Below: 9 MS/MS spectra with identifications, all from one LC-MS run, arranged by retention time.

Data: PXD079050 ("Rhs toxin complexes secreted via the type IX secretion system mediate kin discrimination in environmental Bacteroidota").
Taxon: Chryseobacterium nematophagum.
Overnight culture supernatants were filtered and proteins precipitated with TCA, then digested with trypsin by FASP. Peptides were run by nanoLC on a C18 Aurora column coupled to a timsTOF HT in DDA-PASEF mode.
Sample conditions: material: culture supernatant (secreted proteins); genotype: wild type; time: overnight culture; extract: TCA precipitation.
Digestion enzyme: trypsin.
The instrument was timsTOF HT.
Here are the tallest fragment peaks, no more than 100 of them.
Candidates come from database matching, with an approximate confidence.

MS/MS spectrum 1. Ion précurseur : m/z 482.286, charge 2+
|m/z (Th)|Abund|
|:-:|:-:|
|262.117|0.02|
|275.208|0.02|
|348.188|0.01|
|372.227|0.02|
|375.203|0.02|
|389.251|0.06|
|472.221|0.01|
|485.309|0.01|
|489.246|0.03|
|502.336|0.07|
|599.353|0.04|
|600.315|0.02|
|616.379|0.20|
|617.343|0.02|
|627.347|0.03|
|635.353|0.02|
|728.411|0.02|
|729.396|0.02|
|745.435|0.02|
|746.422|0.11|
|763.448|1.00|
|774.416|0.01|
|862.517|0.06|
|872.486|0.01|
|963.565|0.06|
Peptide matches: {"TVFNLNKK": 0.99}
Calculated mass: 962.5549 Da
Matched intensity: 91%
Precursor neutral mass: 962.557 Da
Residues whose order the peaks leave open: none
Assignments: 262.12 [internal FN], 275.21 [y_2], 348.19 [b_3], 372.23 [y_3-NH3], 375.20 [internal FNL], 389.25 [y_3], 485.31 [y_4-NH3], 489.25 [internal FNLN], 502.34 [y_4], 599.35 [y_5-NH3], 616.38 [y_5], 746.42 [y_6-NH3], 763.45 [y_6], 862.52 [y_7], 963.57 [precursor]

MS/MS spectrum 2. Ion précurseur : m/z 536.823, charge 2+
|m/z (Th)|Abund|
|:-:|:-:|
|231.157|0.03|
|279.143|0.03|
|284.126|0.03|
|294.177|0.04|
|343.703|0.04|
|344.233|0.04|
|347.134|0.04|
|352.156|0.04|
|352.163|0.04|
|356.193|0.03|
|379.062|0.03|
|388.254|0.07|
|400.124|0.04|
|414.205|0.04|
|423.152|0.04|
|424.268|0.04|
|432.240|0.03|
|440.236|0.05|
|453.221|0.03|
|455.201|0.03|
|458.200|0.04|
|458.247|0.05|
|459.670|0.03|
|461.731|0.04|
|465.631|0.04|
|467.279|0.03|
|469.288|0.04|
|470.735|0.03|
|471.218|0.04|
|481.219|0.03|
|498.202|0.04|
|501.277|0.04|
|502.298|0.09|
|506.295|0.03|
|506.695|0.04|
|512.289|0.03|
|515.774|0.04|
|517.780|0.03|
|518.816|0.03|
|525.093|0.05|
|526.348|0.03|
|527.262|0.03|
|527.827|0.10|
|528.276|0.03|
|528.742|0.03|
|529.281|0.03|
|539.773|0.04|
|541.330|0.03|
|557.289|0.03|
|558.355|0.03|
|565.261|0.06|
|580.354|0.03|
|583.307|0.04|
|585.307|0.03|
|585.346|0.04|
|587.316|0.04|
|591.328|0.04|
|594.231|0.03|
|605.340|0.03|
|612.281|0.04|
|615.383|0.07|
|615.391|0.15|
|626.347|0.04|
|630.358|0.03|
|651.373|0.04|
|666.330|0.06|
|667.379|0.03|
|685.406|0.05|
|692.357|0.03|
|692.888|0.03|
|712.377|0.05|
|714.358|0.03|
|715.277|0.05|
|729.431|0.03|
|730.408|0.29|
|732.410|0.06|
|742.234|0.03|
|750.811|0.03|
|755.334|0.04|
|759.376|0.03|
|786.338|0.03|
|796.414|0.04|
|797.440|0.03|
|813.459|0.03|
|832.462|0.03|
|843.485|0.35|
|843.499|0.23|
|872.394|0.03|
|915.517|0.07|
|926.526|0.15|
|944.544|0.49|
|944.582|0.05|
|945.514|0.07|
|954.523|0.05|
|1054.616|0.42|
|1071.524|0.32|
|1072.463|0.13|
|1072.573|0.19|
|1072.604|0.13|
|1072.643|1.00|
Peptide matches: {"KTIDINAGLK": 0.99}
Calculated mass: 1071.6288 Da
Matched intensity: 21%
Precursor neutral mass: 1071.631 Da
Residues whose order the peaks leave open: A7-G8
Assignments: 356.19 [internal INAG], 388.25 [y_4], 502.30 [y_5], 615.38 [y_6], 667.38 [b_6-H2O], 730.41 [y_7], 796.41 [b_8-NH3], 813.46 [b_8], 843.50 [y_8], 926.53 [b_9], 944.54 [y_9]

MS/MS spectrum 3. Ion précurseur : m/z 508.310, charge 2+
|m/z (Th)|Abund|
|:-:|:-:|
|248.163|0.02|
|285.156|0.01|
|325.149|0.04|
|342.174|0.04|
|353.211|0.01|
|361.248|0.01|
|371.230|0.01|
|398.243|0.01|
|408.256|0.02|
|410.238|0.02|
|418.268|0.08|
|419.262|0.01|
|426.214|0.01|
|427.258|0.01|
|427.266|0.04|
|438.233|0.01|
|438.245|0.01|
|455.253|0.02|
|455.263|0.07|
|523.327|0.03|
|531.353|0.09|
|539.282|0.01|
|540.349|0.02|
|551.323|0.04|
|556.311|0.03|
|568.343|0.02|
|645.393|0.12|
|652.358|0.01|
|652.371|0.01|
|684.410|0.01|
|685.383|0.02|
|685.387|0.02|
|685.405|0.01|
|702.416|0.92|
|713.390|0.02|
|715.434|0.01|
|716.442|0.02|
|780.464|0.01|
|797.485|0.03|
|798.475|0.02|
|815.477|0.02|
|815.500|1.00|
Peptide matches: {"EKINLAVTK": 0.90}
Calculated mass: 1014.6073 Da
Matched intensity: 11%
Precursor neutral mass: 1014.605 Da
Residues whose order the peaks leave open: E1-I3, A6-V7, T8-K9
Assignments: 248.16 [y_2], 371.23 [b_3], 418.27 [y_4], 531.35 [y_5], 645.39 [y_6], 652.37 [b_6-NH3]

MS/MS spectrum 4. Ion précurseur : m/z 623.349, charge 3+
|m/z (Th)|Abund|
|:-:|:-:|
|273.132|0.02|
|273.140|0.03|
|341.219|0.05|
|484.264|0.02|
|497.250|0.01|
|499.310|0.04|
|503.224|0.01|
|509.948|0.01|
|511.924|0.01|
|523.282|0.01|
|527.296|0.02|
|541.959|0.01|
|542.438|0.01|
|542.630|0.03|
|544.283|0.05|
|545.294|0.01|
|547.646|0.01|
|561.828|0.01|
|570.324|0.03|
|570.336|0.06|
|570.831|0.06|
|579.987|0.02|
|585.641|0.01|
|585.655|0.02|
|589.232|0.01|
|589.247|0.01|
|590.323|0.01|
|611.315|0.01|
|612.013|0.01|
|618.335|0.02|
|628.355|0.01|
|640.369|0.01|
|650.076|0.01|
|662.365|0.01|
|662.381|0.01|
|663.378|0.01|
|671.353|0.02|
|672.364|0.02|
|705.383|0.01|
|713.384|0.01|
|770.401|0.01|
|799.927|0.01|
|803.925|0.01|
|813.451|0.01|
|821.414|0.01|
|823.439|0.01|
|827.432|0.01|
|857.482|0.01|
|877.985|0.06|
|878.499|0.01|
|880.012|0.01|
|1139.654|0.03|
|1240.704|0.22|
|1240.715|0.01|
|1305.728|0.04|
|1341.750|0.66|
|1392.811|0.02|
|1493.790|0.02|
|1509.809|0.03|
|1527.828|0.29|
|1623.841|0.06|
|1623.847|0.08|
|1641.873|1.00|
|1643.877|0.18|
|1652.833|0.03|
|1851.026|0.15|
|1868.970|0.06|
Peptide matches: {"LINWTTPLSGIKPSANR": 0.90}
Calculated mass: 1867.0316 Da
Matched intensity: 66%
Precursor neutral mass: 1867.025 Da
Residues whose order the peaks leave open: P7-K12, P13-R17
Assignments: 341.22 [b_3], 503.22 [internal NWTT], 509.95 [y_14+++], 527.30 [b_4], 544.28 [y_5], 570.34 [y_11++], 585.66 [y_16+++], 611.32 [b_5-NH3], 877.99 [y_16++], 1139.65 [y_11], 1240.70 [y_12], 1341.75 [y_13], 1509.81 [y_14-H2O], 1527.83 [y_14], 1641.87 [y_15]

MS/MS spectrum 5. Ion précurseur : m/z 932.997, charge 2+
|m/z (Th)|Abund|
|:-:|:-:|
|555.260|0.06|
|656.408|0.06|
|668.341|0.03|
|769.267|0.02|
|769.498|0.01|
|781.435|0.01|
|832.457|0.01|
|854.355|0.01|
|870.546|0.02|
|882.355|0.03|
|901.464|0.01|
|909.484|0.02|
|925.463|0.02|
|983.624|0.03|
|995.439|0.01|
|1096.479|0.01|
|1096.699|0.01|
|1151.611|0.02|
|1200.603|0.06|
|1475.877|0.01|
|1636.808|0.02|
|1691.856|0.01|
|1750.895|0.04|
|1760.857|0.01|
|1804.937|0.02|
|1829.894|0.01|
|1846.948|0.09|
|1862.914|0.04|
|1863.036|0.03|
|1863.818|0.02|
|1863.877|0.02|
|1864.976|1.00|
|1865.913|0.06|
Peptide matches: {"C(cam)NDNQHILTLPLTGLR": 0.90}
Calculated mass: 1863.9625 Da
Matched intensity: 67%
Precursor neutral mass: 1863.979 Da
Residues whose order the peaks leave open: C1-D3, N4-H6, P11-R16
Assignments: 656.41 [y_6], 769.27 [b_6], 769.50 [y_7], 854.36 [a_7], 870.55 [y_8], 882.36 [b_7], 983.62 [y_9], 995.44 [b_8], 1096.48 [b_9], 1096.70 [y_10], 1475.88 [y_13], 1864.98 [precursor]
Probable co-eluting peptide: NLNQNEEIQLIYNMK, 2+, precursor 932.47. Ions: 555.26 [y_4], 668.34 [y_5], 909.48 [y_7], 1151.61 [y_9], 1636.81 [y_13]

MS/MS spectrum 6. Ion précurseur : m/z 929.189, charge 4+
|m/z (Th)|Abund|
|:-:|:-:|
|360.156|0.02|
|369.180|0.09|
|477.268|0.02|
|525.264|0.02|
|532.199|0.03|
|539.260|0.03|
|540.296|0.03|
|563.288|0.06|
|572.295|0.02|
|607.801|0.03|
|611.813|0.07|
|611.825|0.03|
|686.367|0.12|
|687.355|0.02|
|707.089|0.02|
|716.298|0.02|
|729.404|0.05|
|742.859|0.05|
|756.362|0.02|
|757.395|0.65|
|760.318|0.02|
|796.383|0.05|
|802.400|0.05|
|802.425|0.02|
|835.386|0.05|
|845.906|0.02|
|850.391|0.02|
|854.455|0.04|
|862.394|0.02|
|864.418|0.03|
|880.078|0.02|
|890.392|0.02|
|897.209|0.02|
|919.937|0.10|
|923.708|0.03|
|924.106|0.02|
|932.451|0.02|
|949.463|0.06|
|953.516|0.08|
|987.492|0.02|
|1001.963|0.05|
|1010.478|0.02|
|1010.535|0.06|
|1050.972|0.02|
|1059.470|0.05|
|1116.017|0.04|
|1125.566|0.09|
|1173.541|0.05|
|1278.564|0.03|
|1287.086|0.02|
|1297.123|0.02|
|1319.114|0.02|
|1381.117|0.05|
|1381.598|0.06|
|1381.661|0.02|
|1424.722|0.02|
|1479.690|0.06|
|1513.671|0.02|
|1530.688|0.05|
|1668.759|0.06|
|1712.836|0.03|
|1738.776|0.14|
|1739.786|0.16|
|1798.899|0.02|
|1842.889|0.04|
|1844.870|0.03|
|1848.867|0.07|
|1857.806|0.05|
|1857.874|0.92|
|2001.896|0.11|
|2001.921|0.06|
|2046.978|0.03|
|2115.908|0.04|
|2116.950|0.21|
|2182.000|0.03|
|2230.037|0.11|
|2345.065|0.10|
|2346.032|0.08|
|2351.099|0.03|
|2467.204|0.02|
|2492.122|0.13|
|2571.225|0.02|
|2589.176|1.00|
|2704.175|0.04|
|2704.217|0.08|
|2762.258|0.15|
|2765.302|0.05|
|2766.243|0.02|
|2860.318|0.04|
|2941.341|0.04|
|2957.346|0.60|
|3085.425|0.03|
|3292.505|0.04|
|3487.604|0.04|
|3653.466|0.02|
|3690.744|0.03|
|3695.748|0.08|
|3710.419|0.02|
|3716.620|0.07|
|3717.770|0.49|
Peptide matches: {"ARGVTGSGAPVGDPFDIDYVAHEMGHQFGANHTFR": 0.99}
Calculated mass: 3712.7230 Da
Matched intensity: 66%
Precursor neutral mass: 3712.727 Da
Residues whose order the peaks leave open: A1-S7, H22-G25, G29-R35
Assignments: 360.16 [internal DPF], 369.18 [internal PVGD], 477.27 [b_11++], 539.26 [y_9++], 563.29 [b_13++], 607.80 [y_10++], 611.81 [b_14++], 686.37 [b_8], 729.40 [a_9], 742.86 [b_16++], 757.40 [b_9], 802.40 [y_7], 854.46 [b_10], 919.94 [y_16++], 932.45 [y_8-NH3], 949.46 [y_8], 953.52 [b_11], 1010.54 [b_12], 1125.57 [b_13], 1319.11 [b_26++], 1381.12 [y_24++], 1513.67 [y_13-H2O], 1668.76 [y_14], 1712.84 [b_18], 1739.79 [y_15], 1857.87 [b_19-H2O], 2001.92 [y_17], 2116.95 [y_18], 2230.04 [y_19], 2345.07 [y_20], 2492.12 [y_21], 2589.18 [y_22], 2704.22 [y_23], 2765.30 [b_27], 2860.32 [y_25], 2957.35 [y_26], 3085.43 [y_28]

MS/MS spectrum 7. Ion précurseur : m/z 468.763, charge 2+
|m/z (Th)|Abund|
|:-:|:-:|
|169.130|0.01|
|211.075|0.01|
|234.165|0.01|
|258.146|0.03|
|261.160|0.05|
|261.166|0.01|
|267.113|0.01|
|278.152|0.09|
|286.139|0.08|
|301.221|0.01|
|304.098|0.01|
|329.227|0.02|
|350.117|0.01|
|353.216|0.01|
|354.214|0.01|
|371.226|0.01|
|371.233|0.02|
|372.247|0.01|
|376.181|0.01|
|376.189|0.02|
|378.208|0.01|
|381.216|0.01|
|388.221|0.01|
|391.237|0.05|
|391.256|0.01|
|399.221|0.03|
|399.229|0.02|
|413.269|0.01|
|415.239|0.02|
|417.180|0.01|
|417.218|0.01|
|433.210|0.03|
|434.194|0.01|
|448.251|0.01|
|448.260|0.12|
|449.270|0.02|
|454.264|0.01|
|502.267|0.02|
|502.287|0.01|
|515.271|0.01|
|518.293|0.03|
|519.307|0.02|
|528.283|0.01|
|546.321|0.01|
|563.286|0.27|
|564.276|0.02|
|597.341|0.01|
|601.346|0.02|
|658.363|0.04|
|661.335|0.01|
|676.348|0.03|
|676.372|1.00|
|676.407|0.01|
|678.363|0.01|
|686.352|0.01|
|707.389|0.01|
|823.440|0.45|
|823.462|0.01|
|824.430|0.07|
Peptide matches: {"LFLDGLMK": 0.99}
Calculated mass: 935.5150 Da
Matched intensity: 76%
Precursor neutral mass: 935.511 Da
Residues whose order the peaks leave open: M7-K8
Assignments: 261.16 [b_2], 278.15 [y_2], 286.14 [internal LDG], 376.19 [internal FLD], 391.24 [y_3], 399.22 [internal LDGL], 417.18 [internal DGLM], 433.21 [internal FLDG], 448.26 [y_4], 528.28 [b_5-H2O], 563.29 [y_5], 658.36 [y_6-H2O], 676.37 [y_6], 823.44 [y_7]

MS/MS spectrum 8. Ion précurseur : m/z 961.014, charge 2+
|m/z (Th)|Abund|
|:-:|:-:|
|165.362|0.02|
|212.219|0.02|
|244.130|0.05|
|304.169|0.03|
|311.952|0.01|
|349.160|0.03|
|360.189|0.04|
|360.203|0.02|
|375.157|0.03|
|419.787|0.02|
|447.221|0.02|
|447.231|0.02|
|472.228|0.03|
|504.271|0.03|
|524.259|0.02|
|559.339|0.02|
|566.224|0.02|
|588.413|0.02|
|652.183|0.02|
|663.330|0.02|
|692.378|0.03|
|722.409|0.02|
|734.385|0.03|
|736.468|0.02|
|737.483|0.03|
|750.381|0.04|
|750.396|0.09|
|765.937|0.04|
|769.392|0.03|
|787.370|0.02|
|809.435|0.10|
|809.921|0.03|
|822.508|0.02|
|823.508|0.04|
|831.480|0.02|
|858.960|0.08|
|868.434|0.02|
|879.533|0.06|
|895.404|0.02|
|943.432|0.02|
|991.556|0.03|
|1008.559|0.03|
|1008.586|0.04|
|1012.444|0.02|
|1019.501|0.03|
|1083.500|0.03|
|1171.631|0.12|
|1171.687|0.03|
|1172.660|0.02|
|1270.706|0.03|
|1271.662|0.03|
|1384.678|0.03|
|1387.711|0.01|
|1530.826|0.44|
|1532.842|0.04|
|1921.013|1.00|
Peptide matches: {"FGVSPYVYEGSFSLLKK": 0.99}
Calculated mass: 1920.0033 Da
Matched intensity: 64%
Precursor neutral mass: 1920.013 Da
Residues whose order the peaks leave open: F1-G2, P5-Y6, S11-F12, S13-K17
Assignments: 244.13 [internal GVS], 304.17 [b_3], 447.22 [internal VSPY], 588.41 [y_5], 750.38 [b_7], 809.44 [y_14++], 822.51 [y_7], 858.96 [y_15++], 879.53 [y_8], 991.56 [y_9-NH3], 1008.56 [y_9], 1171.63 [y_10], 1270.71 [y_11], 1530.83 [y_13], 1921.01 [precursor]

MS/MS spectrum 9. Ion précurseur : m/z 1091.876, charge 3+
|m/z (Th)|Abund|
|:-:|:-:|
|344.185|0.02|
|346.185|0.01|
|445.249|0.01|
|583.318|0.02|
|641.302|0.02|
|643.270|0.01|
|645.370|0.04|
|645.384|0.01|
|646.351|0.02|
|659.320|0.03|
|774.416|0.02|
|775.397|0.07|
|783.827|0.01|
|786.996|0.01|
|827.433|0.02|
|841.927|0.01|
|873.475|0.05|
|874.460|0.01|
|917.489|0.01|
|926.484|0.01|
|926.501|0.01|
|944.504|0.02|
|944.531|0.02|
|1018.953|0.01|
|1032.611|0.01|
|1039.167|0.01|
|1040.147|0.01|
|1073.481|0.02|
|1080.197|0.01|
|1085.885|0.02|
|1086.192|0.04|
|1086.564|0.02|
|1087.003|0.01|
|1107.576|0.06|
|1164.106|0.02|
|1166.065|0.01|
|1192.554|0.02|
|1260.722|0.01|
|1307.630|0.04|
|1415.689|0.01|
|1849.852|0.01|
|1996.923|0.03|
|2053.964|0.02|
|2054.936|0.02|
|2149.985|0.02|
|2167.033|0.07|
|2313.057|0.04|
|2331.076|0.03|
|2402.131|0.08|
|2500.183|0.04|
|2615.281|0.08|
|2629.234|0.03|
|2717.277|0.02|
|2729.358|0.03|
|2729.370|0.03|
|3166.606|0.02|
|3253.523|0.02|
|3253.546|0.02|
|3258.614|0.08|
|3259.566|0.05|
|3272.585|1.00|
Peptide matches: {"QTNAMISNSFIHTFQEFGIYAVESIVNGR": 0.90}
Calculated mass: 3272.5924 Da
Matched intensity: 28%
Precursor neutral mass: 3272.606 Da
Residues whose order the peaks leave open: Q1-I6, S7-S9, F10-E16, S24-I25, N27-R29
Assignments: 346.19 [y_3], 445.25 [y_4], 641.30 [b_6-H2O], 645.37 [y_6], 659.32 [b_6], 774.42 [y_7], 873.48 [y_8], 926.50 [y_9-H2O], 944.50 [y_9], 1018.95 [b_18-NH3++], 1085.89 [precursor-H2O+++], 1086.19 [precursor-NH3+++], 1107.58 [y_10], 1164.11 [y_20++], 1192.55 [b_21-NH3++], 1849.85 [b_16], 1996.92 [b_17], 2053.96 [b_18], 2149.99 [b_19-NH3], 2167.03 [b_19], 2313.06 [b_20-NH3], 2500.18 [b_22], 2615.28 [y_23], 2629.23 [b_23]